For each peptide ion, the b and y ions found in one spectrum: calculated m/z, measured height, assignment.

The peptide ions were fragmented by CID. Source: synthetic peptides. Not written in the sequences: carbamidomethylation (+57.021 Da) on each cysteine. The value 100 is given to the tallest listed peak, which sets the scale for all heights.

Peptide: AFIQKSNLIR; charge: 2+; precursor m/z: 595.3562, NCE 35
175.1190	6 [y1]
219.1128	27 [b2]
288.2030	12 [y2]
332.1969	17 [b3]
365.7321	3 [y6++]
401.2871	9 [y3]
429.7614	17 [y7++]
460.2554	11 [b4]
486.3035	100 [y8++]
515.3300	18 [y4]
559.8376	28 [y9++]
588.3504	4 [b5]
602.3621	91 [y5]
675.3824	6 [b6]
730.4570	96 [y6]
789.4254	2 [b7]
858.5156	79 [y7]
902.5094	8 [b8]
971.5997	22 [y8]
1015.5935	13 [b9]

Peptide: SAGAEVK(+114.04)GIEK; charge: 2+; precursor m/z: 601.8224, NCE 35
216.0979	6 [b3]
276.1554	10 [y2]
287.1350	7 [b4]
389.2395	4 [y3]
394.2372	3 [y6++]
416.1776	11 [b5]
446.2609	70 [y4]
458.7585	5 [y7++]
494.2771	12 [y8++]
515.2460	14 [b6]
522.7878	100 [y9++]
558.3064	8 [y10++]
688.3988	65 [y5]
757.3839	33 [b7]
787.4672	49 [y6]
814.4053	4 [b8]
916.5098	39 [y7]
927.4894	20 [b9]
987.5469	6 [y8]
1044.5684	12 [y9]
1056.5320	19 [b10]

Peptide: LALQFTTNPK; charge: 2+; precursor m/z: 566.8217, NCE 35
185.1284	11 [b2]
244.1656	15 [y2]
298.2125	15 [b3]
358.2085	18 [y3]
418.2191	7 [y7++]
426.2711	19 [b4]
459.2562	14 [y4]
474.7611	100 [y8++]
510.2797	5 [y9++]
560.3038	35 [y5]
573.3395	3 [b5]
674.3872	6 [b6]
707.3723	93 [y6]
775.4349	6 [b7]
835.4308	54 [y7]
889.4778	15 [b8]
948.5149	27 [y8]
986.5306	1 [b9]
1019.5520	5 [y9]

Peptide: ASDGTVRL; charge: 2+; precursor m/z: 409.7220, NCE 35
132.1019	7 [y1]
159.0764	30 [b2]
274.1034	11 [b3]
288.2030	15 [y2]
331.1248	15 [b4]
344.1747	22 [b7++]
374.2034	13 [y7++]
387.2714	37 [y3]
432.1725	11 [b5]
488.3191	17 [y4]
531.2409	4 [b6]
545.3406	43 [y5]
660.3675	100 [y6]
687.3420	20 [b7]
747.3995	7 [y7]

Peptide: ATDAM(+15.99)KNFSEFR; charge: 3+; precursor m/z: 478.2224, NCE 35
173.0921	7 [b2]
269.6346	3 [y4++]
288.1190	2 [b3]
322.1874	6 [y2]
343.1689	3 [y5++]
359.1561	1 [b4]
374.6683	3 [b7++]
400.1903	2 [y6++]
448.2025	16 [b8++]
451.2299	14 [y3]
464.2378	2 [y7++]
491.7186	5 [b9++]
506.1915	13 [b5]
537.7555	2 [y8++]
538.2620	22 [y4]
556.2399	2 [b10++]
573.2740	12 [y9++]
629.7740	2 [b11++]
630.7875	100 [y10++]
634.2865	2 [b6]
681.3113	7 [y11++]
685.3304	4 [y5]
748.3294	2 [b7]

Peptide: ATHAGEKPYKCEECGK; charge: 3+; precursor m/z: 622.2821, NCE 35
204.1343	2 [y2]
284.1297	2 [b6++]
310.1510	16 [b3]
311.6287	2 [y5++]
364.1649	8 [y3]
381.1881	10 [b4]
493.2075	5 [y4]
542.2827	16 [b10++]
567.2521	16 [b6]
585.7495	16 [y9++]
622.2501	3 [y5]
649.7970	25 [y10++]
686.8193	11 [b12++]
714.3183	7 [y11++]
742.8290	80 [y12++]
751.3406	7 [b13++]
778.3476	100 [y13++]
782.2808	10 [y6]
831.3560	3 [b14++]
846.8771	10 [y14++]
859.8667	5 [b15++]
897.4009	2 [y15++]
955.4632	2 [b9]
1170.4918	5 [y9]
1243.5889	3 [b11]

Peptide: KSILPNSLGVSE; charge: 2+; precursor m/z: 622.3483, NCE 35
216.1343	1 [b2]
235.0925	37 [y2]
329.2183	5 [b3]
334.1609	3 [y3]
391.1823	6 [y4]
427.2607	2 [b8++]
442.3024	66 [b4]
455.7715	3 [b9++]
504.2664	6 [y5]
505.3057	17 [b10++]
539.3552	8 [b5]
548.8217	36 [b11++]
591.2985	11 [y6]
653.3981	7 [b6]
705.3414	9 [y7]
740.4301	14 [b7]
802.3941	78 [y8]
853.5142	23 [b8]
910.5356	10 [b9]
915.4782	13 [y9]
1009.6041	100 [b10]
1028.5623	1 [y10]
1096.6361	9 [b11]

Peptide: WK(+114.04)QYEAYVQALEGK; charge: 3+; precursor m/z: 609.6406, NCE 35
204.1343	12 [y2]
215.1159	20 [b2++]
223.6341	2 [y4++]
259.1526	4 [y5++]
279.1452	5 [b3++]
323.1819	6 [y6++]
333.1768	38 [y3]
360.6768	7 [b4++]
372.7162	24 [y7++]
425.1981	14 [b5++]
429.2245	12 [b2]
446.2609	42 [y4]
454.2478	26 [y8++]
460.7167	15 [b6++]
489.7664	8 [y9++]
517.2980	63 [y5]
542.2484	44 [b7++]
554.2877	18 [y10++]
557.2831	20 [b3]
635.8193	17 [y11++]
645.3566	65 [y6]
655.8118	31 [b9++]
691.3304	79 [b10++]
699.8486	35 [y12++]
720.3464	23 [b4]
744.4250	100 [y7]
747.8724	44 [b11++]
812.3937	58 [b12++]
820.9175	8 [y13++]
840.9045	6 [b13++]
849.3890	20 [b5]
907.4883	14 [y8]
920.4261	24 [b6]
978.5255	10 [y9]
1083.4894	15 [b7]
1107.5681	1 [y10]
1182.5579	6 [b8]
1398.6899	1 [y12]

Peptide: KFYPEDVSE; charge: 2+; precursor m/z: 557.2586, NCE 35
235.0925	33 [y2]
276.1707	6 [b2]
334.1609	4 [y3]
439.2340	73 [b3]
440.2160	19 [b7++]
449.1878	6 [y4]
483.7320	20 [b8++]
536.2867	12 [b4]
578.2304	4 [y5]
665.3293	10 [b5]
675.2832	100 [y6]
780.3563	12 [b6]
838.3465	10 [y7]
879.4247	80 [b7]
966.4567	35 [b8]

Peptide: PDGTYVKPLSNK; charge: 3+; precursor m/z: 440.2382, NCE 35
147.1128	4 [y1]
213.0870	8 [b2]
261.1557	4 [y2]
270.1085	54 [b3]
279.6659	35 [y5++]
343.7134	10 [y6++]
348.1878	9 [y3]
371.1561	8 [b4]
381.1951	4 [b7++]
393.2476	3 [y7++]
429.7214	8 [b8++]
461.2718	7 [y4]
474.7793	4 [y8++]
486.2635	2 [b9++]
525.3031	9 [y9++]
529.7795	7 [b10++]
534.2195	17 [b5]
553.8138	69 [y10++]
558.3246	100 [y5]
586.8010	7 [b11++]
611.3273	91 [y11++]
633.2878	30 [b6]
686.4196	8 [y6]
761.3828	6 [b7]
785.4880	2 [y7]

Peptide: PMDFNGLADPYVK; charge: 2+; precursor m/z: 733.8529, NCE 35
229.1005	1 [b2]
246.1812	3 [y2]
344.1275	10 [b3]
488.7585	1 [y9++]
491.1959	6 [b4]
506.2973	100 [y4]
605.2388	5 [b5]
621.3243	10 [y5]
662.2603	2 [b6]
685.3265	1 [y12++]
692.3614	23 [y6]
775.3444	5 [b7]
805.4454	7 [y7]
846.3815	5 [b8]
862.4669	20 [y8]
961.4084	82 [b9]
976.5098	14 [y9]
1123.5782	9 [y10]
1221.5245	4 [b11]
1238.6052	20 [y11]
1320.5929	6 [b12]
1369.6456	3 [y12]

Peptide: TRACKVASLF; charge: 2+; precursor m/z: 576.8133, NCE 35
166.0863	3 [y1]
258.1561	11 [b2]
279.1703	15 [y2]
309.1630	1 [b5++]
329.1932	4 [b3]
332.7050	2 [y6++]
358.6972	8 [b6++]
366.2024	6 [y3]
394.2158	20 [b7++]
412.7204	10 [y7++]
437.2395	11 [y4]
448.2390	1 [y8++]
489.2238	28 [b4]
494.2738	100 [b9++]
526.2895	3 [y9++]
536.3079	6 [y5]
617.3188	26 [b5]
664.4028	2 [y6]
716.3872	40 [b6]
787.4243	41 [b7]
824.4335	1 [y7]
874.4564	10 [b8]
895.4706	4 [y8]
987.5404	8 [b9]

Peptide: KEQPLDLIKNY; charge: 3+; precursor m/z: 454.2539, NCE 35
182.0812	19 [y1]
242.1317	7 [b4++]
258.1448	2 [b2]
269.1552	16 [y4++]
296.1241	6 [y2]
298.6738	73 [b5++]
325.6972	69 [y5++]
356.1872	31 [b6++]
383.2107	30 [y6++]
386.2034	34 [b3]
412.7292	85 [b7++]
424.2191	80 [y3]
439.7527	96 [y7++]
469.2713	37 [b8++]
483.2562	36 [b4]
488.2791	28 [y8++]
533.3188	15 [b9++]
537.3031	100 [y4]
552.3084	7 [y9++]
590.3402	38 [b10++]
596.3402	22 [b5]
616.8297	3 [y10++]
650.3872	28 [y5]
711.3672	55 [b6]
765.4141	85 [y6]
824.4512	18 [b7]
937.5353	3 [b8]

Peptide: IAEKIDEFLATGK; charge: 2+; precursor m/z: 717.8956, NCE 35
305.1819	14 [y3]
314.1711	9 [b3]
335.6921	1 [b6++]
376.2191	15 [y4]
442.2660	16 [b4]
489.3031	9 [y5]
555.3501	31 [b5]
561.3137	27 [y10++]
625.8350	31 [y11++]
636.3715	21 [y6]
661.3535	28 [y12++]
670.3770	19 [b6]
765.4141	27 [y7]
799.4196	12 [b7]
880.4411	100 [y8]
946.4880	12 [b8]
993.5251	93 [y9]
1059.5721	13 [b9]
1121.6201	17 [y10]
1130.6093	15 [b10]
1231.6569	14 [b11]
1250.6627	10 [y11]
1288.6783	3 [b12]